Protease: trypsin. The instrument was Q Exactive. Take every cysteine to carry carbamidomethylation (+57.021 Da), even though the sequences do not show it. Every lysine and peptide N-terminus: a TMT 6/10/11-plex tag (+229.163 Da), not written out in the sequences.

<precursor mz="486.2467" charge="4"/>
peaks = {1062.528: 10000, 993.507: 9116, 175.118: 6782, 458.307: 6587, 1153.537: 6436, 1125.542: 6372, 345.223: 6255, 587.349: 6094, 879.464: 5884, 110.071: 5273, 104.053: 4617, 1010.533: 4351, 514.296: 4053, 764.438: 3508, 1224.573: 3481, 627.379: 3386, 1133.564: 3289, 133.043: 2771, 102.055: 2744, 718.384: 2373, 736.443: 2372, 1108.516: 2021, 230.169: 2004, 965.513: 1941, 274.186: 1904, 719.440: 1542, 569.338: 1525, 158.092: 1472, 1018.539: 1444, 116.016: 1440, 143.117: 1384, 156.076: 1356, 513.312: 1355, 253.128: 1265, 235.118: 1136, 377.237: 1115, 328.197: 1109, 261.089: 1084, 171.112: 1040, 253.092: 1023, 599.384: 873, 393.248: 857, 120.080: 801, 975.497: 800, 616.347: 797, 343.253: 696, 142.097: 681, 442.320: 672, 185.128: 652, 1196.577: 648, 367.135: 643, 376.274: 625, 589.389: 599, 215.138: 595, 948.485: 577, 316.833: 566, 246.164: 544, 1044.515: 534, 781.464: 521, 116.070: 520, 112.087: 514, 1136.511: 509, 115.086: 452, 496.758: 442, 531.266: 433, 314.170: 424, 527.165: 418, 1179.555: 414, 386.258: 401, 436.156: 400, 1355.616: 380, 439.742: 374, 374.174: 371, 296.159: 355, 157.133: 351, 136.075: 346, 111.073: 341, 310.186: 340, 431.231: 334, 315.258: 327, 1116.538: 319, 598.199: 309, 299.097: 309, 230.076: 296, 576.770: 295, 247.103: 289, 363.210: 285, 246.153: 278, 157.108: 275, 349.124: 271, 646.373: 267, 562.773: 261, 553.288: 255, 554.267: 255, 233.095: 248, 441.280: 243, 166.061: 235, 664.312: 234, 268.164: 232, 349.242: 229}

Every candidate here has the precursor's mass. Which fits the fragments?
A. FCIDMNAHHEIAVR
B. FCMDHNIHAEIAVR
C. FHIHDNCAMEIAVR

FHIHDNCAMEIAVR, candidate C.

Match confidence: near certain, 99%
Fragment ions: y1+ (175.118), y2+ (274.186), y3+ (345.223), y4+ (458.307), y5+ (587.349), y6+ (718.384), b1+ (377.237), b2+ (514.296), b3+ (627.379), b4+ (764.438), b5+ (879.464), b6+ (993.507), b7+ (1153.537), b8+ (1224.573), b9+ (1355.616), y1-H2O+ (157.108), y1-NH3+ (158.092), y3-NH3+ (328.197), y4-NH3+ (441.280), y5-H2O+ (569.338), b5-H2O++ (431.231), b6-H2O+ (975.497), b7-NH3+ (1136.511), a1+ (349.242), a3+ (599.384), a4+ (736.443), a6+ (965.513), a7+ (1125.542), a8+ (1196.577), internal AV-CO (143.117), internal IA-CO (157.133), internal AV (171.112), internal IA (185.128), internal DN (230.076), internal ME-CO (233.095), internal HD (253.092), internal ME (261.089), internal EIA-H2O (296.159), internal EIA (314.170), internal HDN (367.135), internal MEI (374.174), internal HDNC (527.165), Imm-E (102.055), Imm-M (104.053), Imm-H (110.071), Imm-R-NH3 (112.087), Imm-F (120.080), Imm-C(cam) (133.043), whole tag (230.169), Imm-H isotope (111.073)